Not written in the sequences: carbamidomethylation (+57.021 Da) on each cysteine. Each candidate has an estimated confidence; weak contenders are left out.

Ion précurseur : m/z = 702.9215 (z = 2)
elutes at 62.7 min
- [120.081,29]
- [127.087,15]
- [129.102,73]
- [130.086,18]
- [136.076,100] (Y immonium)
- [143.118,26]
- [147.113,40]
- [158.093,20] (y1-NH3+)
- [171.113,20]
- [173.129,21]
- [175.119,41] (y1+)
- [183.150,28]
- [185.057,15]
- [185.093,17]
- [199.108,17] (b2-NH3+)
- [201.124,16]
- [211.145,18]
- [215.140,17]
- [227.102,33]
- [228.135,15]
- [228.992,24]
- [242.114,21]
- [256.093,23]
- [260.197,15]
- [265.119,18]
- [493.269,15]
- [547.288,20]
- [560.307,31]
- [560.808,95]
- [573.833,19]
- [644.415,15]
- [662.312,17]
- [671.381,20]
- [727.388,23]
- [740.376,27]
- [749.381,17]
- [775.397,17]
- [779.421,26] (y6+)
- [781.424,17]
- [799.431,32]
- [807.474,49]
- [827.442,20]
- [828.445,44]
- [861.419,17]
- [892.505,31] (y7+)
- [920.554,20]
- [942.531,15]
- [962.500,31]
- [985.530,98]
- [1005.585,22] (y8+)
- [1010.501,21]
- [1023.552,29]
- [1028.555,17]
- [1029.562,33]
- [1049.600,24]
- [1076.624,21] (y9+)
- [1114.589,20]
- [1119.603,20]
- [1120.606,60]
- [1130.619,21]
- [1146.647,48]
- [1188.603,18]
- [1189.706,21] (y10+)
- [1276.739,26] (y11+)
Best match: KSLALLYWALAR
Conf.: confident
Mods: none; Elemental formula: C68H109N17O15; Precursor error: -0.3 ppm; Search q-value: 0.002; Observed mass: 1403.828 Da

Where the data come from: The sample: organism: Metallosphaera javensis and Candidatus Micrarchaeota ARM-1; material: whole cells; treatment: co-culture with symbiont ARM-1. The protease here was trypsin. Instrument = Orbitrap Exploris 480; fragmentation = HCD.